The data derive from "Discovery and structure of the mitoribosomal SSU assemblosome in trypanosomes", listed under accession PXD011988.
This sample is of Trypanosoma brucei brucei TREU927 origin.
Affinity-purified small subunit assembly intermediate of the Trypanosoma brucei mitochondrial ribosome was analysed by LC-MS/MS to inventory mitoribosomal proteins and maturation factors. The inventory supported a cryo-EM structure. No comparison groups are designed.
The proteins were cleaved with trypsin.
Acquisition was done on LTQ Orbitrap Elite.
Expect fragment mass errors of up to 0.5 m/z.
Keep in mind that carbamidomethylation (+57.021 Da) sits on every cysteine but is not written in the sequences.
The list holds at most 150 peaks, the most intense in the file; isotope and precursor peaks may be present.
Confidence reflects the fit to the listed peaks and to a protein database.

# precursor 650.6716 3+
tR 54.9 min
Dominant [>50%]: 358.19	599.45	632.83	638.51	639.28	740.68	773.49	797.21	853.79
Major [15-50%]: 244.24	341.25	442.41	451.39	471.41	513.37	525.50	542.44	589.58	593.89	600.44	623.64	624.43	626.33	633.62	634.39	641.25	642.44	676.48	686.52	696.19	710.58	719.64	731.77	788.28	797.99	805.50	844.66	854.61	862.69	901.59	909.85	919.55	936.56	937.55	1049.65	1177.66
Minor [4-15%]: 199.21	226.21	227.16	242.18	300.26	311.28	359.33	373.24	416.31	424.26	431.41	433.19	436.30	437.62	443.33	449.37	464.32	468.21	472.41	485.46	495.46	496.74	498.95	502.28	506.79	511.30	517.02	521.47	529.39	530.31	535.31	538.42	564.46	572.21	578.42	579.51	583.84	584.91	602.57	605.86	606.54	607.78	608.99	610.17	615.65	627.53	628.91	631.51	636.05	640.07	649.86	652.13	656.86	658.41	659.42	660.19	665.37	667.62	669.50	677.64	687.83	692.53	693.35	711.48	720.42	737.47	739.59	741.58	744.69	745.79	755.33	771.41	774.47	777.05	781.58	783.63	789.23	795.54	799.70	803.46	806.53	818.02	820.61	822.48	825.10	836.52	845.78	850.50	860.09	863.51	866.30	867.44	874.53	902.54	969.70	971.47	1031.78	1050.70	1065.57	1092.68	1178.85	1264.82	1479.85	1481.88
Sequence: IINTAYEMLQSSGALNPK
Assignment confidence: 0.99
Formula: C85H140N22O28S; Calculated monoisotopic mass: 1948.9928 Da; Precursor error: +0.1 ppm; Intensity explained: 47%; Bonds covered: 11 of 17; Species: Trypanosoma brucei
Ions assigned: 199.21 (a2); 226.21 (y2-H2O); 244.24 (y2); 300.26 (y6++); 341.25 (b3 or y3-NH3); 358.19 (y3); 359.33 (y3 13C); 424.26 (b4-H2O); 442.41 (b4 or y9-H2O++); 451.39 (y9++); 471.41 (y4); 472.41 (y4 13C); 513.37 (b5); 525.50 (b9++); 542.44 (y5); 589.58 (b10++); 599.45 (y6); 600.44 (y6 13C); 632.83 (b11++); 658.41 (b6-H2O); 659.42 (b6-NH3); 676.48 (b6 or b12++); 686.52 (y7); 719.64 (y13++); 740.68 (b14++); 773.49 (y8); 774.47 (y8 13C); 797.21 (b15++); 805.50 (b7 or y15++); 853.79 (b16++ or y16-H2O++); 862.69 (y16++); 901.59 (y9); 936.56 (b8); 937.55 (b8 13C); 1049.65 (b9); 1050.70 (b9 13C); 1177.66 (b10); 1178.85 (b10 13C); 1264.82 (b11); 1479.85 (b14)